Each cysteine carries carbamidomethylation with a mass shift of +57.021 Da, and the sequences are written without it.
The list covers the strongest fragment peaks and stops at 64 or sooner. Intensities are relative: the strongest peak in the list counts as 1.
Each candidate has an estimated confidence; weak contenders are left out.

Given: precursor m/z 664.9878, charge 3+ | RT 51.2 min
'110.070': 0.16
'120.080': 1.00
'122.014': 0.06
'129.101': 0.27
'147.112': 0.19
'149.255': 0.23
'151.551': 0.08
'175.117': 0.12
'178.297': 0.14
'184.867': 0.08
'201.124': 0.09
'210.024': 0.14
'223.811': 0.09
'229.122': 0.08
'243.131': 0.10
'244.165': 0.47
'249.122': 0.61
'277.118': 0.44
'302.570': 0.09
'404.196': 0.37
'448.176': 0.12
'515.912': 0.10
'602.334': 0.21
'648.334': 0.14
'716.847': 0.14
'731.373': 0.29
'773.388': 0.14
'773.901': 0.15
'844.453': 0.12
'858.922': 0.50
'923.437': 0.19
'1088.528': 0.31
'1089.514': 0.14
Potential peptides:
* FEGNLDTKDELEVVCPK, 99%
Formula: C86H137N21O31S
Monoisotopic mass: 1991.9510 Da
Share of listed intensity explained: 74%
Backbone bonds with an ion: 11 of 16
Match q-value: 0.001
Observed mass: 1991.942 Da
Termini: one end was not made by the enzyme
Identified fragments: 120.080 Imm-F, 129.101 y1-H2O, 147.112 y1, 243.131 internal-EL, 244.165 y2, 249.122 a2, 277.118 b2, 404.196 y3, 448.176 b4, 602.334 y5, 716.847 y12^2+, 731.373 y6, 773.388 y13^2+, 844.453 y7, 858.922 y15^2+, 923.437 y16^2+, 1088.528 y9

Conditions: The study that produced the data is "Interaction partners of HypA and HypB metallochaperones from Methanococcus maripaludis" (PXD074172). The material is from Methanococcus maripaludis. Conditions of this sample: material: Strep-Tactin affinity-purified protein complexes. The sample was digested using trypsin. Measurements were performed with Orbitrap Fusion Lumos as the instrument.